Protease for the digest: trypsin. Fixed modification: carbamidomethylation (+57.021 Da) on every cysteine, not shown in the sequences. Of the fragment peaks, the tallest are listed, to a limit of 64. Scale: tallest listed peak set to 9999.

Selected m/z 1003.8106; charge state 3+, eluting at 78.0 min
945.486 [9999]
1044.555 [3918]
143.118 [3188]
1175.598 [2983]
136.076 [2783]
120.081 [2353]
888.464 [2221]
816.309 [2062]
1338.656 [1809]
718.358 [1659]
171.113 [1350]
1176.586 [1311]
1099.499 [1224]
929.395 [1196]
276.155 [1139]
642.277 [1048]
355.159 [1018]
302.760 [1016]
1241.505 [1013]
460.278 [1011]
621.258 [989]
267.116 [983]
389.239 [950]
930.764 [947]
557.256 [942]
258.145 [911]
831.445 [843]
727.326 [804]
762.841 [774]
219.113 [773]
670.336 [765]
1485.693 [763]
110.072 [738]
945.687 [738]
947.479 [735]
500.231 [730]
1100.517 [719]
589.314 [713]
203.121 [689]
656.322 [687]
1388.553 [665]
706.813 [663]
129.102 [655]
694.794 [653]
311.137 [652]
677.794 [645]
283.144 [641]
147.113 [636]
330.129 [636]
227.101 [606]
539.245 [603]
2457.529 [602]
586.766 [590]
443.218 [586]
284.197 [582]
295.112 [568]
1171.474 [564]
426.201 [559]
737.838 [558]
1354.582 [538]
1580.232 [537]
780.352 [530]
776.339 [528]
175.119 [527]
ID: GILN(deam)GDYDHLPEQAFYMVGGIEEAIEK
Assignment confidence: very likely
Mods: deamidation on N4; Elemental formula: C135H201N31O45S; Calculated monoisotopic mass: 3008.4114 Da; Share of listed intensity explained: 66%
Labelled peaks: y(9) (945.486), y(10) (1044.555), a(2) (143.118), y(11) (1175.598), immonium Y (136.076), immonium F (120.081), y(8) (888.464), y(12) (1338.656), y(6) (718.358), b(2) (171.113), b(10) (1099.499), y(2) (276.155), internal-PEQ (355.159), y(4) (460.278), internal-YM-28 (267.116), y(3) (389.239), y(2)-18 (258.145), y(7) (831.445), b(13)^2+ (727.326), b(14)^2+ (762.841), internal-AF (219.113), immonium H (110.072), y(5) (589.314), y(1)-18 (129.102), internal-FY (311.137), internal-FY-28 (283.144), y(1) (147.113), internal-EEA (330.129), internal-PE (227.101), b(3) (284.197), internal-YM (295.112), internal-PEQA (426.201)